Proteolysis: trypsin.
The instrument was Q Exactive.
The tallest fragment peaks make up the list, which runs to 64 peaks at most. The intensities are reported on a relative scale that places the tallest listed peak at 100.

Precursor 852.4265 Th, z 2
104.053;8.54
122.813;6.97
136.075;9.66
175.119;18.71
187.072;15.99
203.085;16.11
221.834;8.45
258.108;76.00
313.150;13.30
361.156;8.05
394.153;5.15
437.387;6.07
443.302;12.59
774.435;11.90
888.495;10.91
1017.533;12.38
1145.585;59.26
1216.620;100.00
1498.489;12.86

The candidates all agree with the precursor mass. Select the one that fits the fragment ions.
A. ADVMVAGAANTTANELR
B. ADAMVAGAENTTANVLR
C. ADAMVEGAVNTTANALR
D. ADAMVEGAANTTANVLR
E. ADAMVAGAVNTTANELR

B, ADAMVAGAENTTANVLR. The b and y ions that match come to 2 for A, 8 for B, 4 for C, 6 for D and 6 for E.

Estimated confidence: 99%
Labelled peaks: 104.05 (immonium M) | 175.12 (y1) | 187.07 (b2) | 203.09 (int. AM) | 258.11 (b3) | 774.44 (y7) | 888.50 (y8) | 1017.53 (y9) | 1145.59 (y11) | 1216.62 (y12)